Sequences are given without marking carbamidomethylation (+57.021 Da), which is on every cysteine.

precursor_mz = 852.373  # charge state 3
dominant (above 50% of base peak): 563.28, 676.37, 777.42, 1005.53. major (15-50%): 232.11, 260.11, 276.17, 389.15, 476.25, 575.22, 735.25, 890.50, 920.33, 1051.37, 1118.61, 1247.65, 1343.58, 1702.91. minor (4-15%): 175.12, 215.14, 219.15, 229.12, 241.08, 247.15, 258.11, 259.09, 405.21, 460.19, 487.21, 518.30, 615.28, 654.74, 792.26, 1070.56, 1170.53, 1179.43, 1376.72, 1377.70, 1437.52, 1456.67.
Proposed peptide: CVEADCGQMQEELDLTISAETR
Conf.: confident
Alternative assignments: none found
PTMs: only the fixed ones | Bond coverage: 19 of 21 | Source protein: Complement C5 (C5, P01031) | Residues: 1527-1548 | Species: Homo sapiens | Neutral mass: 2554.097 Da
Fragment annotation:
- 175.12: y1
- 215.14: int. LT
- 229.12: int. VE
- 232.11: a2
- 241.08: int. EE-H2O
- 258.11: int. QE
- 259.09: int. EE
- 260.11: b2
- 276.17: y2
- 389.15: b3
- 405.21: y3
- 460.19: b4
- 476.25: y4
- 487.21: int. EELD
- 563.28: y5
- 575.22: b5
- 676.37: y6
- 735.25: b6
- 777.42: y7
- 890.50: y8
- 920.33: b8
- 1005.53: y9
- 1051.37: b9
- 1118.61: y10
- 1179.43: b10
- 1247.65: y11
- 1437.52: b12

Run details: Taxon: Homo sapiens. Proteolytic enzyme: trypsin.